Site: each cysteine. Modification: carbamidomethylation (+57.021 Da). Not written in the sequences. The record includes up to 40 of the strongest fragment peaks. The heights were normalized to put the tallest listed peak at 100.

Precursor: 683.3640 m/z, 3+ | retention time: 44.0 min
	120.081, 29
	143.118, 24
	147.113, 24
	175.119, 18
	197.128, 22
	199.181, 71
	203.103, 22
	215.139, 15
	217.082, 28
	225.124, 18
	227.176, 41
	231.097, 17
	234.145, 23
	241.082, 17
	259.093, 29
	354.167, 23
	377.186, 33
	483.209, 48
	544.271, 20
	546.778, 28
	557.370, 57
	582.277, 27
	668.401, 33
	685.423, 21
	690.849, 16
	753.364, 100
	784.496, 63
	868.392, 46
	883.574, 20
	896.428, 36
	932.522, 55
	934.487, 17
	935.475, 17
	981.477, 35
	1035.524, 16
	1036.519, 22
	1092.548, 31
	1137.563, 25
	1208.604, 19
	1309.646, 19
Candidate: LLEAQIATGGIIDPQESHR (0.90)
Mods: none | Molecular formula: C88H146N26O30 | Monoisotopic mass: 2047.0698 Da | Error: +0.2 ppm | Bonds covered: 8 of 18 | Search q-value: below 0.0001 | Order taken from the database: E3-I6, G9-I11, P14-H18
Fragment matches: 753.364 y6 | 199.181 a2 | 868.392 y7 | 227.176 b2 | 981.477 y8 | 377.186 y6++ | 668.401 b6 | 1309.646 y12 | 1208.604 y11 | 175.119 y1 | 690.849 y13++

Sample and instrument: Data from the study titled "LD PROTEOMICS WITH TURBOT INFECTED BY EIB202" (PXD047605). The sample was prepared from Scophthalmus maximus. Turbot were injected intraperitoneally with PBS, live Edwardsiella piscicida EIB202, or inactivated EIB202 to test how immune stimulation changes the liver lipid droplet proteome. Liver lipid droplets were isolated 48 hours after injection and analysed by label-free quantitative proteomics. Recorded for this sample: material: liver lipid droplets; time: 48 hours post-injection; treatment: PBS injection (control). Digestion protease: trypsin. MS instrument: Q Exactive HF | fragmentation: HCD.